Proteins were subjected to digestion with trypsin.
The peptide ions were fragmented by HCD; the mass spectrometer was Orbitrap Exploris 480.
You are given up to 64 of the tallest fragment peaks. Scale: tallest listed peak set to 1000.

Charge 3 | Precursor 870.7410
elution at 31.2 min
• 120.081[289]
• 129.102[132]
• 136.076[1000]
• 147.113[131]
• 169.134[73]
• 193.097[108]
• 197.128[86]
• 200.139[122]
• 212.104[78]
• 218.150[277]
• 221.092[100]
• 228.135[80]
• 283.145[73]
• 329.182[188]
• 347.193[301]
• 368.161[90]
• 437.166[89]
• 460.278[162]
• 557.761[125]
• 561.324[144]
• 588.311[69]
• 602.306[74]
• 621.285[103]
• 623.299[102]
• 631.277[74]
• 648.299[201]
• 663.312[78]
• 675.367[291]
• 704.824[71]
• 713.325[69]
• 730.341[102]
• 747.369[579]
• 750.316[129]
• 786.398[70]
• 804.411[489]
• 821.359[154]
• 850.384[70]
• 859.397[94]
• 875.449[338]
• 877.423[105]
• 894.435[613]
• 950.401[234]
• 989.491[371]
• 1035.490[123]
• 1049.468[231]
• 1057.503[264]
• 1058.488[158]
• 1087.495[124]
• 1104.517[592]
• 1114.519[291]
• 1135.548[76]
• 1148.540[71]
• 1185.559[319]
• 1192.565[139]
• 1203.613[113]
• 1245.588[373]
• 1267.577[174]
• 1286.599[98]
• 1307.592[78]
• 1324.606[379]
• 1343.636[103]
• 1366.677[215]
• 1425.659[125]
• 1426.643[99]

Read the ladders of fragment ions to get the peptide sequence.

A neutral mass of 2609.201 Da follows from the precursor at m/z 870.7410 with charge 3+.

y series (read from the C-terminus; start 19.018, water plus a proton):
y1 147.113: +128.095 = K
y2 218.150: +71.037 = A
y3 347.193: +129.043 = E
y4 460.278: +113.085 = L/I
y5 561.324: +101.046 = T
y6 675.367: +114.043 = N
y7 804.411: +129.044 = E
y8 875.449: +71.038 = A
y9 989.491: +114.042 = N
y10 1104.517: +115.026 = D
y11 1267.577: +163.060 = Y
y12 1324.606: +57.029 = G
y13 1425.659: +101.053 = T
Remainder from the last y ion to MH+: 1184.55 = a gap (residues unknown)

b ladder as read from the N-terminus, with a proton (1.007) as the base:
b? 648.299: +647.292 = a gap (residues unknown)
b? 747.369: +99.070 = V
b? 894.435: +147.066 = F
b? 1057.503: +163.068 = Y
b? 1114.519: +57.016 = G
b? 1185.559: +71.040 = A
b? 1286.599: +101.040 = T
b? 1343.636: +57.037 = G

These steps get as far as [gap 647.292]VFYGATGYDNAENTLEAK, leaving the gaps open. L is written for L/I.

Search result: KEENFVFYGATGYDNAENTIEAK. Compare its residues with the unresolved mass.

- KEENF: calculated 647.291, observed 647.292
The whole peptide comes to 2609.192 Da, against 2609.201 measured.

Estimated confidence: 99%
Fragment annotation: 120.081 is imm F, 129.102 is y1-H2O, 136.076 is imm Y, 147.113 is y1, 193.097 is internal YG-CO, 200.139 is y2-H2O, 218.150 is y2, 221.092 is internal YG, 329.182 is y3-H2O, 347.193 is y3, 368.161 is internal FYG, 437.166 is internal TGYD, 460.278 is y4, 557.761 is b9^2+, 561.324 is y5, 631.277 is b5-NH3, 648.299 is b5, 663.312 is b12-H2O^2+, 675.367 is y6, 704.824 is y13-NH3^2+, 713.325 is y13^2+, 730.341 is b6-NH3, 747.369 is b6, 786.398 is y7-H2O, 804.411 is y7, 850.384 is y16-NH3^2+, 875.449 is y8, 894.435 is b7, 989.491 is y9, 1057.503 is b8, 1087.495 is y10-NH3, 1104.517 is y10, 1114.519 is b9, 1185.559 is b10, 1267.577 is y11, 1286.599 is b11, 1307.592 is y12-NH3, 1324.606 is y12, 1343.636 is b12, 1425.659 is y13
Likely interfering peptide: NLNTVIDRNYYPVVEAENSNMR (3+), giving 228.135 is b2, 750.316 is y6, 821.359 is y7, 950.401 is y8, 1049.468 is y9, 1148.540 is y10, 1203.613 is b10, 1245.588 is y11, 1366.677 is b11